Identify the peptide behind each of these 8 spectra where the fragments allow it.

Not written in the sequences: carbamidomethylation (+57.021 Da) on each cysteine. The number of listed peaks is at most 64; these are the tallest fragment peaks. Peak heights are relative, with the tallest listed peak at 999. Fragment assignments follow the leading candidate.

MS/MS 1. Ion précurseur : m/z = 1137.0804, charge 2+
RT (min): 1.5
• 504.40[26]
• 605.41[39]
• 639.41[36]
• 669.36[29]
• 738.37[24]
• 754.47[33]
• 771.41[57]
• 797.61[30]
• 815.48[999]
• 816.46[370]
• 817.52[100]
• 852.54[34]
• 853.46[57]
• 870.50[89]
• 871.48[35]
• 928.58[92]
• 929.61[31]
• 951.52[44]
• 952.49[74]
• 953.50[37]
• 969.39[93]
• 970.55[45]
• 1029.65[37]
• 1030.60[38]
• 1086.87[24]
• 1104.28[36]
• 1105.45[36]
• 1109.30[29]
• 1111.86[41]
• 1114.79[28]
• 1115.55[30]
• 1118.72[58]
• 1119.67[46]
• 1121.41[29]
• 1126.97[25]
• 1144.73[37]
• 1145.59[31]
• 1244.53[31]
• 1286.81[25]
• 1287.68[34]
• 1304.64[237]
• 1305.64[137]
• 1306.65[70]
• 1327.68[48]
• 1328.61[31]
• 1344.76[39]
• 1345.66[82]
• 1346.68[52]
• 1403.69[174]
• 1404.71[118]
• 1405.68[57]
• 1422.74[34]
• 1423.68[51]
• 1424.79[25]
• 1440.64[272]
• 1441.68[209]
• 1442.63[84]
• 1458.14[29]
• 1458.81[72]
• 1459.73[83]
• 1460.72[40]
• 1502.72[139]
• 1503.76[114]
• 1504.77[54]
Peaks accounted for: {"y(4)": 504.40, "y(5)": 605.41, "y(7)": 815.48, "y(8)": 928.58, "y(9)": 1029.65, "y(10)": 1144.73, "y(11)": 1304.64, "y(12)": 1403.69, "y(13)": 1502.72, "b(7)": 771.41, "b(8)": 870.50, "b(9)": 969.39, "b(11)": 1244.53, "b(12)": 1345.66, "b(13)": 1458.81, "y(11)-NH3": 1287.68, "b(7)-NH3": 754.47, "b(8)-H2O": 852.54, "b(8)-NH3": 853.46, "b(9)-H2O": 951.52, "b(9)-NH3": 952.49, "b(12)-H2O": 1327.68, "b(13)-H2O": 1440.64, "y(7) iso1": 816.46, "b(8) iso1": 871.48, "y(8) iso1": 929.61, "b(9)-NH3 iso1": 953.50, "b(9) iso1": 970.55, "y(10) iso1": 1145.59, "y(11) iso1": 1305.64, "b(12) iso1": 1346.68, "y(12) iso1": 1404.71, "b(13) iso1": 1459.73, "y(13) iso1": 1503.76}
Proposed sequence: NSVIDE[Methyl]VVVCDTIPLTDEIK (confidence 0.30); else NSVID[Methyl]EVVVCDTIPLTDEIK (confidence 0.05)
The site of the modification is ambiguous.
Neutral mass: 2272.146 Da

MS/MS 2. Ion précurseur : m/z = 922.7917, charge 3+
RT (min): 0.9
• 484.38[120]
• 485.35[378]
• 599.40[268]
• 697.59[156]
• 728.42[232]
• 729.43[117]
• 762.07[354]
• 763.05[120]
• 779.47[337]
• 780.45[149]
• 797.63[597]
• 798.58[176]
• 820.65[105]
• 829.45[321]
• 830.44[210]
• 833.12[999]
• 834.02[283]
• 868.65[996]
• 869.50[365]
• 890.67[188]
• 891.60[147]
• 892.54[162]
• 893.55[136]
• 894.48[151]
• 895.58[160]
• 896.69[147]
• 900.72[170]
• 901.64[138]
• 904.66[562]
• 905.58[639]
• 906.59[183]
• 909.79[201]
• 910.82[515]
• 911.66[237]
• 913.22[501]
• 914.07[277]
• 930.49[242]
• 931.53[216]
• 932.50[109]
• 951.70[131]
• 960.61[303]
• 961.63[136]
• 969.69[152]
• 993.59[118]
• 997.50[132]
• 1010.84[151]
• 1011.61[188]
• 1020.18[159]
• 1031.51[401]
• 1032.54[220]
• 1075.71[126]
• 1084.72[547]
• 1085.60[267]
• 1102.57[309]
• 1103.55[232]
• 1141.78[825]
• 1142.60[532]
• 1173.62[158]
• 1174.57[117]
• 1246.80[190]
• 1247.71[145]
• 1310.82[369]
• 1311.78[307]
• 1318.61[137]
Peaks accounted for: {"y(4)": 485.35, "y(5)": 599.40, "y(6)": 728.42, "y(7)": 829.45, "y(8)": 930.49, "y(9)": 1031.51, "y(10)": 1102.57, "y(11)": 1173.62, "y(15) 2+": 779.47, "b(9)": 997.50, "b(13) 2+": 697.59, "b(14) 2+": 762.07, "b(15) 2+": 797.63, "b(16) 2+": 833.12, "b(17) 2+": 868.65, "b(19) 2+": 969.69, "b(20) 2+": 1020.18, "b(21) 2+": 1084.72, "b(22) 2+": 1141.78, "b(24) 2+": 1246.80, "b(25) 2+": 1310.82, "b(19)-H2O 2+": 960.61, "b(21)-H2O 2+": 1075.71, "y(6) iso1": 729.43, "y(7) iso1": 830.44, "y(9) iso1": 1032.54, "y(10) iso1": 1103.55, "y(11) iso1": 1174.57}
Proposed sequence: AE[Methyl]GHNFKAQPDLAEAAATTTENPLQK (confidence 0.60); else AEGHNFKAQPD[Methyl]LAEAAATTTENPLQK (confidence 0.05); else AEGHNFK[Methyl]AQPDLAEAAATTTENPLQK (confidence 0.05)
The site of the modification is ambiguous.
Neutral mass: 2765.353 Da

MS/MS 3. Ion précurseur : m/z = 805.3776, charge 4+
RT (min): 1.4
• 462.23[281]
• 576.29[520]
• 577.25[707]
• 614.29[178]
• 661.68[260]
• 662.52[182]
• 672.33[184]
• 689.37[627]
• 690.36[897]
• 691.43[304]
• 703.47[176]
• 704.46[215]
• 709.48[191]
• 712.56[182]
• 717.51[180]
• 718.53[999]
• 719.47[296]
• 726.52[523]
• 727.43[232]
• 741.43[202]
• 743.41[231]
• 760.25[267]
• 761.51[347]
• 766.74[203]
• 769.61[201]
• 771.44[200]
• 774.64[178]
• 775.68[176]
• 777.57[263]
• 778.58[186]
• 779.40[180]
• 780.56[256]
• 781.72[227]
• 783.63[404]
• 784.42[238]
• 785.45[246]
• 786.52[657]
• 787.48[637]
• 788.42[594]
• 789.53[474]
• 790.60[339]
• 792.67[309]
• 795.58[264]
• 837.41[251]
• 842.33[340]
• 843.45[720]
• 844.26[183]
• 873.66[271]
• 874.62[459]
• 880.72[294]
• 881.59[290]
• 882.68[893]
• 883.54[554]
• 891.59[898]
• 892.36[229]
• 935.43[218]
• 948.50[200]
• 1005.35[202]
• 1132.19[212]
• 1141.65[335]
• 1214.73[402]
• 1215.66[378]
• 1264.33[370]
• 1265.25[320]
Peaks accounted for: {"y(4)": 462.23, "y(5)": 576.29, "y(6)": 689.37, "y(8)": 935.43, "b(5)": 614.29, "b(6)": 743.41, "b(7)": 842.33, "b(12) 2+": 726.52, "b(20) 2+": 1141.65, "y(6)-NH3": 672.33, "y(7)-NH3": 771.44, "b(8) or b(17) 2+": 1005.35}
Proposed sequence: DIKEQEVYM[Oxidation]GEIPLMTDN[Deamidated]GTFVINGTER selected as M+2 (confidence 0.75); else DIKEQEVYM[Oxidation]GEIPLMTDNGTFVIN[Deamidated]GTER selected as M+2 (confidence 0.10)
Neutral mass: 3217.481 Da (M+2 peak)

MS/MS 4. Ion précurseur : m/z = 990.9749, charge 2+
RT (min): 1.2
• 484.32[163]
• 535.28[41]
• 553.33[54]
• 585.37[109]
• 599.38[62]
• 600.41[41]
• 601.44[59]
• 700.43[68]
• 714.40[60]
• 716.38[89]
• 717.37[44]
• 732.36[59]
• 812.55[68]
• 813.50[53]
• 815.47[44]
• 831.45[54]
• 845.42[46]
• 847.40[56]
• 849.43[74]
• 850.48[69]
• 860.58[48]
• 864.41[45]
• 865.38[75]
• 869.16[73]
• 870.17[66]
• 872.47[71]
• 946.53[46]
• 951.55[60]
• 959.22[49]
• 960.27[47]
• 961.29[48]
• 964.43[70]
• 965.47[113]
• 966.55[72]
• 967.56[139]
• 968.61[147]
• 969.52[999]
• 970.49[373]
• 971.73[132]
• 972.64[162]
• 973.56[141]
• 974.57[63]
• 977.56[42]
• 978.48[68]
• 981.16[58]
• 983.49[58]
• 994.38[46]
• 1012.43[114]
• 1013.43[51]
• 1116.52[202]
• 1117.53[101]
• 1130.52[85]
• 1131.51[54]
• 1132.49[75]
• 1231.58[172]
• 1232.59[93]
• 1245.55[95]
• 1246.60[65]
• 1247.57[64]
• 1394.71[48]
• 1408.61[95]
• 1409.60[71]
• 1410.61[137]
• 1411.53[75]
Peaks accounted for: none made
Proposed sequence: no peptide assigned
Neutral mass: 1979.935 Da

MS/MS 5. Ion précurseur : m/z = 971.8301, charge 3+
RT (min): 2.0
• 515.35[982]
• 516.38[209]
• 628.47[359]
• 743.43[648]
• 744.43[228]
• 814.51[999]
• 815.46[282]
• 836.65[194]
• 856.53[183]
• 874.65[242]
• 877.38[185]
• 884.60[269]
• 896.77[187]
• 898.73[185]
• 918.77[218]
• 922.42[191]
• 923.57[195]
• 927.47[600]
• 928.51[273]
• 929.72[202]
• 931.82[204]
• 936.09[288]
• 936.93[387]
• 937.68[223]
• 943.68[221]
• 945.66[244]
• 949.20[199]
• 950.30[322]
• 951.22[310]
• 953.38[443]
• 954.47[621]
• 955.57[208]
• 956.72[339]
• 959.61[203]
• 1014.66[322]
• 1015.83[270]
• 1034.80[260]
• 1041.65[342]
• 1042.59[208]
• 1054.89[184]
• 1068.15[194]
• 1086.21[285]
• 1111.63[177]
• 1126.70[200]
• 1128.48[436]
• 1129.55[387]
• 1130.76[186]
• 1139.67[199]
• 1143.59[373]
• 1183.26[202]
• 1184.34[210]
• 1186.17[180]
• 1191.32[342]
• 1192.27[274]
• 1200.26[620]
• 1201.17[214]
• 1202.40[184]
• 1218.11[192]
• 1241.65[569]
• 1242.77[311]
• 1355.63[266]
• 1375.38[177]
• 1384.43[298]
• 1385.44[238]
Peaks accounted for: none made
Proposed sequence: no confident match
Neutral mass: 2912.468 Da

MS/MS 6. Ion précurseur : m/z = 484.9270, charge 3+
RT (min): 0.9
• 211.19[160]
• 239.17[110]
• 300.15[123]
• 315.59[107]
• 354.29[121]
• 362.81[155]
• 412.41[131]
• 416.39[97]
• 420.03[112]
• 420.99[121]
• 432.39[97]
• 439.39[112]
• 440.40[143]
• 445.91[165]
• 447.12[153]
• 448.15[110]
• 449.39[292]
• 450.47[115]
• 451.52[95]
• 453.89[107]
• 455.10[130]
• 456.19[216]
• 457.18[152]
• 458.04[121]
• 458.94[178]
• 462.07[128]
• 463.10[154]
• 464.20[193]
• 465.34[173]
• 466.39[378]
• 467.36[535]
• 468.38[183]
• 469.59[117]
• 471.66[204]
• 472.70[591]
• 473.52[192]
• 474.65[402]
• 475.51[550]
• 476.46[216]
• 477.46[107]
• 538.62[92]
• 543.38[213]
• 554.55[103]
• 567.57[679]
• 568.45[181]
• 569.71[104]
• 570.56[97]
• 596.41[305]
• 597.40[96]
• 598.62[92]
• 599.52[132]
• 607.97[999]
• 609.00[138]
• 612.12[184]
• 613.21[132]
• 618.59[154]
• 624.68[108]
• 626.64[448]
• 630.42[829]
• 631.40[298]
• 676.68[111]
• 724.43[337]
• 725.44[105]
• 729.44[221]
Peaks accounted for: {"y(5)": 543.38, "y(6)": 630.42, "y(7)": 729.44, "y(11) 2+": 607.97, "b(2)": 239.17, "b(3)": 354.29, "b(4)": 467.36, "b(5)": 596.41, "b(6)": 724.43, "b(6) 2+": 362.81, "b(7) 2+": 412.41, "b(11) 2+": 618.59, "b(4)-H2O": 449.39, "b(4)-H2O iso1": 450.47, "b(4) iso1": 468.38, "b(5) iso1": 597.40, "y(6) iso1": 631.40, "b(6) iso1": 725.44}
Proposed sequence: [Delta:H(2)C(2)]-LVDIEQVSSTHAK (confidence 0.85)
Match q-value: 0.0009
Neutral mass: 1451.759 Da

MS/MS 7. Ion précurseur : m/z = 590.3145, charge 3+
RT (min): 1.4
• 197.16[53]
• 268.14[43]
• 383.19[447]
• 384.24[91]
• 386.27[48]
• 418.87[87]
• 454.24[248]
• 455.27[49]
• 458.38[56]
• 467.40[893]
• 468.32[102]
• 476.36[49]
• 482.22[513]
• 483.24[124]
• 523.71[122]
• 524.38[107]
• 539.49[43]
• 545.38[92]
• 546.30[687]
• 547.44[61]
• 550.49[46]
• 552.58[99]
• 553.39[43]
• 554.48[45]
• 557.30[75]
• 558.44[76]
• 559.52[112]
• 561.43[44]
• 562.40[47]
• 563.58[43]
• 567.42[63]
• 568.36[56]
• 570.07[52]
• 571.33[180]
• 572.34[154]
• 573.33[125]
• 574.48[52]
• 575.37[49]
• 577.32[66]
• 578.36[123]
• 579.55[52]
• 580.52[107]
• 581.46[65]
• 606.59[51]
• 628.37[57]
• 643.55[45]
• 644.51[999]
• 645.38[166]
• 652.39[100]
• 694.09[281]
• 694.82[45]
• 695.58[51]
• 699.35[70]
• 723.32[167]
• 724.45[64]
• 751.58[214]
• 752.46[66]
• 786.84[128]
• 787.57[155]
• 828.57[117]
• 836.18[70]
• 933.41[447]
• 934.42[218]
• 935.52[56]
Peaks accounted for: {"y(5)": 699.35, "y(7)": 933.41, "y(8) 2+": 523.71, "y(9) 2+": 559.52, "y(11) 2+": 644.51, "y(12) 2+": 694.09, "y(13) 2+": 751.58, "y(14) 2+": 786.84, "b(2)": 197.16, "b(3)": 268.14, "b(4)": 383.19, "b(5)": 482.22, "b(7)": 652.39, "b(8)": 723.32, "b(10) 2+": 467.40, "b(6)-H2O": 577.32, "a(5)": 454.24, "b(9) 2+ or y(6) 2+": 418.87, "b(4) iso1": 384.24, "b(5) iso1": 483.24, "b(8) iso1": 724.45, "y(7) iso1": 934.42}
Proposed sequence: [Delta:H(2)C(2)]-LGADVIGAIPHFEFTR (confidence 0.85)
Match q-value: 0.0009
Neutral mass: 1767.922 Da

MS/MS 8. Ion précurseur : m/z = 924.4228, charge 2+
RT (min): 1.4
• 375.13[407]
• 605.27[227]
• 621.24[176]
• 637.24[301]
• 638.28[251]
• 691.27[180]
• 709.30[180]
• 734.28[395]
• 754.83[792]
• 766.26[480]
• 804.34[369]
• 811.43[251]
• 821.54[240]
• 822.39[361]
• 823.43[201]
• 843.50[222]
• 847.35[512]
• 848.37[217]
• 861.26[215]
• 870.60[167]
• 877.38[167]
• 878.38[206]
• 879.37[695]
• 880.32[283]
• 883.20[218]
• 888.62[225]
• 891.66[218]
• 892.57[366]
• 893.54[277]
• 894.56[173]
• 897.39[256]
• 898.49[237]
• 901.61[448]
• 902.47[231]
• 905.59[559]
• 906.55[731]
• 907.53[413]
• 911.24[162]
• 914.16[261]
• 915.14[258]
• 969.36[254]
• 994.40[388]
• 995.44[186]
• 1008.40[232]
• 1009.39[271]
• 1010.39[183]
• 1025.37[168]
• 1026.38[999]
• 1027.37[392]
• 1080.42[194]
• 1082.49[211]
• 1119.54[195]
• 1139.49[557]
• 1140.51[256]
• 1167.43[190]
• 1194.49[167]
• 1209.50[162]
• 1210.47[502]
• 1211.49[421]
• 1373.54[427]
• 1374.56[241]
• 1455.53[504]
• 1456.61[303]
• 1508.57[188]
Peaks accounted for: {"y(4)": 637.24, "y(5)": 766.26, "y(6)": 879.37, "y(7)": 1026.38, "y(8)": 1139.49, "y(9)": 1210.47, "y(10)": 1373.54, "b(7)": 709.30, "b(8)": 822.39, "b(9)": 969.36, "b(10)": 1082.49, "b(13)": 1455.53, "y(2)-H2O": 375.13, "y(6)-H2O": 861.26, "y(7)-H2O": 1008.40, "y(7)-NH3": 1009.39, "b(6)-NH3": 621.24, "b(7)-H2O": 691.27, "b(8)-H2O": 804.34, "b(11)-NH3": 1194.49, "b(8) iso1": 823.43, "y(6) iso1": 880.32, "y(7)-NH3 iso1": 1010.39, "y(7) iso1": 1027.37, "y(8) iso1": 1140.51, "y(10) iso1": 1374.56, "b(13) iso1": 1456.61}
Proposed sequence: TSASQYALFLEDEW[Dioxidation]R (confidence 0.70); else TSASQYALFIEDEW[Dioxidation]R (confidence 0.15)
These differ only by I and L, which have the same mass.
Neutral mass: 1846.831 Da

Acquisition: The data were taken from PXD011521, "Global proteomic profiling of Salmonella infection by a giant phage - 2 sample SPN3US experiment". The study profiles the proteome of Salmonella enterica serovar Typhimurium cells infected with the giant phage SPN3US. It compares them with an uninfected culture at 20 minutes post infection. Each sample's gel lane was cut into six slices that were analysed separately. The protease here was trypsin. Spectra from LTQ Orbitrap Velos. Fragment m/z values are accurate only to about 0.5.